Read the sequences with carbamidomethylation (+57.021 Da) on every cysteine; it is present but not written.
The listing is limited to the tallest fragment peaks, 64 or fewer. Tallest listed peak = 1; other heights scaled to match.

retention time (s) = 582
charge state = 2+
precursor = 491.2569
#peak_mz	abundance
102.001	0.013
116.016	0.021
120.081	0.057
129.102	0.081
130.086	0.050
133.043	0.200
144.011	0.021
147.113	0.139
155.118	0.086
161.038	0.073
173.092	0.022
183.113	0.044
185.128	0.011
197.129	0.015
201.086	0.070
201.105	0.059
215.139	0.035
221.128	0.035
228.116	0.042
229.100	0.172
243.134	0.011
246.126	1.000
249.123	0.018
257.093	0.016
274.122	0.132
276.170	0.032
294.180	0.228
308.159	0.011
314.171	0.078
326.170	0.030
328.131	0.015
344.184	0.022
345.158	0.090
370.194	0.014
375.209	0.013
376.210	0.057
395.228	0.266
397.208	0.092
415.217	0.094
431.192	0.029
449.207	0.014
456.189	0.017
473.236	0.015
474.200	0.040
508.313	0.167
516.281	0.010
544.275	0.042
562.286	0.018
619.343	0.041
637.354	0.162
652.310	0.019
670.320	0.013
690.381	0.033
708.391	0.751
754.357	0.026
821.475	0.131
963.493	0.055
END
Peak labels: 120.081 (F immonium), 129.102 (y1-H2O), 130.086 (y1-NH3), 133.043 (a1), 147.113 (y1), 173.092 (AE-CO internal), 185.128 (LA internal), 197.129 (IT-H2O internal), 201.086 (AE internal), 215.139 (IT internal), 221.128 (TF-CO internal), 243.134 (EI internal), 246.126 (a2), 249.123 (TF internal), 274.122 (b2), 276.170 (y2-H2O), 294.180 (y2), 314.171 (LAE internal), 326.170 (EIT-H2O internal), 344.184 (EIT internal), 345.158 (b3), 395.228 (y3), 415.217 (AEIT internal), 456.189 (b4-H2O), 474.200 (b4), 508.313 (y4), 619.343 (y5-H2O), 637.354 (y5), 670.320 (b6-H2O), 690.381 (y6-H2O), 708.391 (y6), 821.475 (y7)
Peptide: CLAEITFK, probability 0.99
Mods: only the fixed ones
Error: -0.9 ppm
Matched intensity: 81%
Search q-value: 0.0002
Order taken from the database: none

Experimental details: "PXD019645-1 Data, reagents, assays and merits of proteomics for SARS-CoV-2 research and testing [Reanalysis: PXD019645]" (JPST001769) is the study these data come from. enzyme=trypsin. The instrument was Orbitrap Fusion Lumos.